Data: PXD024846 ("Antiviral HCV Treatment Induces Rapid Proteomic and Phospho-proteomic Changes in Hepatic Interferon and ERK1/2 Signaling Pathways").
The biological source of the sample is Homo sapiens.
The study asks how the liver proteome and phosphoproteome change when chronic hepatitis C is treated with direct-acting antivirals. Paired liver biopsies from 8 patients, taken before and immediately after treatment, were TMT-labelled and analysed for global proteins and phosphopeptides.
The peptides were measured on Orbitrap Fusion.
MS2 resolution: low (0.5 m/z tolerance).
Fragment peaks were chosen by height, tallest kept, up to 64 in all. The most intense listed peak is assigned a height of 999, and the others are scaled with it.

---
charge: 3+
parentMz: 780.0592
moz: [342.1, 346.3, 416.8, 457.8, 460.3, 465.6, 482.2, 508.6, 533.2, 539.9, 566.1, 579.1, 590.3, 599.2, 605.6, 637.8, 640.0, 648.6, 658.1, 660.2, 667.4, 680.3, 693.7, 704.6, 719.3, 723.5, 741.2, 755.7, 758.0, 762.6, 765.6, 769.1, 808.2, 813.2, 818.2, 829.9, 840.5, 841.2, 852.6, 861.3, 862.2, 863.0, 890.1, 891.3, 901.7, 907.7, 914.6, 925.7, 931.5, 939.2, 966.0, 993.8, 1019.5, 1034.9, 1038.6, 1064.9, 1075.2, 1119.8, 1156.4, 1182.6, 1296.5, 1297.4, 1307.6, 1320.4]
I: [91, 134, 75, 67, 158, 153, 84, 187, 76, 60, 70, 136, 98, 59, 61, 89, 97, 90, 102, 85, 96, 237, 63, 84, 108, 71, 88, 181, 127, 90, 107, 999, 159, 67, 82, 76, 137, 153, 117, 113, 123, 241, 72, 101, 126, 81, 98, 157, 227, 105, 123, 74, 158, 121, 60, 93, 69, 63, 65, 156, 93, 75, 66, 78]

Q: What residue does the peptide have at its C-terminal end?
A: R, that is, arginine.

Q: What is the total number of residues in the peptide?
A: 18 residues.

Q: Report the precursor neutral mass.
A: Mass (neutral) 2337.156 Da, computed as (m/z − 1.00728) × 3.

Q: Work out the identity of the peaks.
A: 460.3: y4; 660.2: y6; 648.6: y11^2+; 829.9: y14^2+; 680.3: b4; 416.8: b6-H3PO4^2+

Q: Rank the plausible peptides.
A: (+229.16)-S(+79.97)AIVHLINYQDDAELATR [99%]

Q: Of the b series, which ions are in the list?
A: b4.